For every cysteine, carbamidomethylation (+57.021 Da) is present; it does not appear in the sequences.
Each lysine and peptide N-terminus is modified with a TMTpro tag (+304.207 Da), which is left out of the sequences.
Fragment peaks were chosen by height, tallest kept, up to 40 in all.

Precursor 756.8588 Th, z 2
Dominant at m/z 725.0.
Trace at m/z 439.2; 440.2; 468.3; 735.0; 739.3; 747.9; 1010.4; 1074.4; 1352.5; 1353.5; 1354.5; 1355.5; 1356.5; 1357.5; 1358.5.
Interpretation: YM(+15.99)WGTDTYR
Est. probability: 90%
Mods: oxidation on M2 | Error: -0.6 ppm | Bond coverage: 2 of 8 | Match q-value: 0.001 | Source protein: Ubiquitin conjugation factor E4 A (UBE4A, Q14139) | Protein positions: 754-762 | Organism: Homo sapiens | Neutral mass: 1511.703 Da
Assigned peaks:
b6 1074.4
y3 439.2
b1 468.3

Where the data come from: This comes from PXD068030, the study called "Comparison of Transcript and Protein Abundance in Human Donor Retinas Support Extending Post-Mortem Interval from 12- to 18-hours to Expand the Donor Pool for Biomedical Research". Organism: Homo sapiens. Sample details: material: retina (macular punch inferior to fovea); mixed in multiplex: post-mortem interval 12 h and 18 h, 7 donors; fraction: high pH fraction 23% acetonitrile. Peptides were generated by digestion with trypsin. Fragmentation: CID; instrument: Orbitrap Eclipse. MS2 resolution: low (0.5 m/z tolerance).